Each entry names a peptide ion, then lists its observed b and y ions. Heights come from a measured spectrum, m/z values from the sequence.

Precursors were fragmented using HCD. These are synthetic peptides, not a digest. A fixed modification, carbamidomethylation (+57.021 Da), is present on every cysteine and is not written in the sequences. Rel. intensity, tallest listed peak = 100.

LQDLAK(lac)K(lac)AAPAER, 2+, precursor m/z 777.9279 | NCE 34
<peaks>
[175.119 54.9] "y_1"
[242.150 40.3] "b_2"
[304.162 2.7] "y_2"
[357.177 89.8] "b_3"
[375.199 4.0] "y_3"
[470.261 5.7] "b_4"
[471.269 2.9] "b_7^2"
[472.251 100.0] "y_4"
[507.783 4.2] "y_8^2"
[541.298 9.7] "b_5"
[542.306 2.3] "b_9^2"
[543.289 59.0] "y_5"
[614.326 95.8] "y_6"
[741.414 4.0] "b_6"
[814.442 93.3] "y_7"
[1014.558 88.7] "y_8"
[1085.595 97.6] "y_9"
[1198.679 30.6] "y_10"
[1313.706 79.1] "y_11"
</peaks>

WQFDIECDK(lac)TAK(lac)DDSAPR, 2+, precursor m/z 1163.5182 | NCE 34
<peaks>
[175.119 98.5] "y_1"
[272.172 63.2] "y_2"
[315.145 79.4] "b_2"
[430.241 100.0] "y_4"
[545.268 56.7] "y_5"
[660.295 50.6] "y_6"
[860.411 42.7] "y_7"
[931.448 50.9] "y_8"
[1032.496 69.8] "y_9"
[1232.612 61.4] "y_10"
[1347.639 38.2] "y_11"
</peaks>

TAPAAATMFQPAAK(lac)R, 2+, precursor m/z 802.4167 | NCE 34
<peaks>
[173.092 3.9] "b_2"
[175.119 80.0] "y_1"
[270.145 6.4] "b_3"
[375.235 30.6] "y_2"
[446.272 63.3] "y_3"
[483.256 3.6] "b_6"
[584.304 9.7] "b_7"
[1020.530 100.0] "y_8"
</peaks>

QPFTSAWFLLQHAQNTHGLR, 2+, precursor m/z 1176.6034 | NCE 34
<peaks>
[175.119 2.3] "y_1"
[226.119 100.0] "b_2"
[288.203 1.5] "y_2"
[373.187 29.3] "b_3"
[474.235 10.6] "b_4"
[561.267 3.8] "b_5"
[632.304 3.2] "b_6"
</peaks>

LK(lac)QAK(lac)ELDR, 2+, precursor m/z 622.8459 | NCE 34
<peaks>
[175.119 21.7] "y_1"
[290.146 5.3] "y_2"
[314.207 32.7] "b_2"
[366.698 0.9] "y_5^2"
[402.217 0.7] "y_6^2"
[403.230 8.0] "y_3"
[442.266 6.2] "b_3"
[513.303 2.0] "b_4"
[532.273 14.3] "y_4"
[566.304 10.1] "y_8^2"
[732.389 19.9] "y_5"
[803.426 51.8] "y_6"
[842.462 1.1] "b_6"
[931.484 100.0] "y_7"
[1131.600 8.3] "y_8"
</peaks>